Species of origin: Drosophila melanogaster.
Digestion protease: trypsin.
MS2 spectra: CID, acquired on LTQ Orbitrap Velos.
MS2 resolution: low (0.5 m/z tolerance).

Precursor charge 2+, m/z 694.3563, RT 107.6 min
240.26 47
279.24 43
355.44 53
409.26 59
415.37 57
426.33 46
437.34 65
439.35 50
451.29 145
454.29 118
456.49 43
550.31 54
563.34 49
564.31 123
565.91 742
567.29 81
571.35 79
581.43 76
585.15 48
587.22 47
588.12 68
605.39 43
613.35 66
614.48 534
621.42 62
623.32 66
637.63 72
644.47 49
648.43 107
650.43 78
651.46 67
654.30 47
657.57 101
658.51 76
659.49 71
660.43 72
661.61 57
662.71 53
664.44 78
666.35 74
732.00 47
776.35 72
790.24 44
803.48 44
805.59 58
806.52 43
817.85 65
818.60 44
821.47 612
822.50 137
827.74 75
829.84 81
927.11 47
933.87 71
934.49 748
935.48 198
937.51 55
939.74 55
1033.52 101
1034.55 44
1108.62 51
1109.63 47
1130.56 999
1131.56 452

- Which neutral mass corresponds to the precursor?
  Using (m/z − 1.00728) × 2, the mass is 1386.698 Da.

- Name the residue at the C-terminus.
  Arginine (R)

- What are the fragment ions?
  451.29 is y3 | 564.31 is y4 | 821.47 is y6 | 934.49 is y7 | 1033.52 is y8 | 1130.56 is y9 | 565.91 is y9 2+ | 614.48 is y10 2+ | 454.29 is b4 | 567.29 is b5 | 937.51 is b8 | 803.48 is y6-H2O | 822.50 is y6 iso1 | 935.48 is y7 iso1 | 1034.55 is y8 iso1 | 1131.56 is y9 iso1

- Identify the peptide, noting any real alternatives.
  C[+57.0215]PPVIEQIFER
Confidence in the match: 0.99

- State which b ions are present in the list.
  b4, b5 and b8.

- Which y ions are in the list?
  y3, y4, y6, y7, y8, y9 and y10.

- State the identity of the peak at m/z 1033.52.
  You are looking at y8 at m/z 1033.52, which corresponds to the last 8 residues (VIEQIFER), charge 1+.